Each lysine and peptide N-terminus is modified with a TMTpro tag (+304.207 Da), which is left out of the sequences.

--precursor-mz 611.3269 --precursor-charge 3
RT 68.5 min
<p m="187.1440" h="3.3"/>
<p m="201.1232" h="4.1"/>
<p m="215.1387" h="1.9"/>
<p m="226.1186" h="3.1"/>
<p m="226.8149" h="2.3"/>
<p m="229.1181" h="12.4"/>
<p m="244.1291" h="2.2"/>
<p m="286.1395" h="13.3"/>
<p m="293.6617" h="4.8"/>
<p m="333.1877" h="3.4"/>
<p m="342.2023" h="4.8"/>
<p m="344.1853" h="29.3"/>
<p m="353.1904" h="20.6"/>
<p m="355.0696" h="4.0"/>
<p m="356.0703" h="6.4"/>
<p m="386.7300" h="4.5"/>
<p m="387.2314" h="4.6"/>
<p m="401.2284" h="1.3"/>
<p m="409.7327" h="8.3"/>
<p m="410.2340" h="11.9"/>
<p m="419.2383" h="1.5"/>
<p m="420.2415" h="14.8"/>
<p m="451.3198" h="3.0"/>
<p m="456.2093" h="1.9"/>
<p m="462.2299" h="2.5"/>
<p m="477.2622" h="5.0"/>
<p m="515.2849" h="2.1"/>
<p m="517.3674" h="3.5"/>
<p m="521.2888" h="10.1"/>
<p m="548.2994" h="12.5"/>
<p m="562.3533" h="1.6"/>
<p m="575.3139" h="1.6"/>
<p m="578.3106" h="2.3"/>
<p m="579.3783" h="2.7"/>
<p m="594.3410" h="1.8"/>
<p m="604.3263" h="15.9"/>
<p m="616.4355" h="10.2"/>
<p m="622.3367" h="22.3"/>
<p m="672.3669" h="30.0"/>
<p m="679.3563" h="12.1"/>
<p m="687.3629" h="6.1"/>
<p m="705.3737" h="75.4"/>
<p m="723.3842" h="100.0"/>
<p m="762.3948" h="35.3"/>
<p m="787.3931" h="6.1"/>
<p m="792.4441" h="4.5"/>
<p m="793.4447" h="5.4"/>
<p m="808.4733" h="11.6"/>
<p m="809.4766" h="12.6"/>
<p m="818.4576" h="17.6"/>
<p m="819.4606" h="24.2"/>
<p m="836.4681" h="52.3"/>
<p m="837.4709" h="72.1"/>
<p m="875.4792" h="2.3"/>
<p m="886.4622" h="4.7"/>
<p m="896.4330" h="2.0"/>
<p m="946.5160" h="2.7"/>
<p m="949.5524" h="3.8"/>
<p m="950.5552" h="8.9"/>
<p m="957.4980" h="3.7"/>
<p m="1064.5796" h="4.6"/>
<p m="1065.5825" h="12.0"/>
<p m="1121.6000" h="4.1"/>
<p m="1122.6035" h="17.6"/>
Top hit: GDAVDIAVDPIEGTR
Match confidence: very likely, 90%
Next best: nothing close
PTMs: only the fixed ones; Monoisotopic mass: 1830.9648 Da; Intensity explained: 14%; Cleavages seen: 10 of 14; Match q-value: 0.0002; Precursor neutral mass: 1830.959 Da; Order not shown by the fragments: G1-D2, V4-D5, G13-R15
Assignments: 333.19 (y3) | 462.23 (y4) | 477.26 (b2) | 548.30 (b3) | 575.31 (y5) | 672.37 (y6) | 762.39 (b5) | 787.39 (y7) | 875.48 (b6) | 886.46 (y8) | 946.52 (b7) | 957.50 (y9)

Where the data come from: The protease used was trypsin. The mass spectrometer was Orbitrap Fusion Lumos.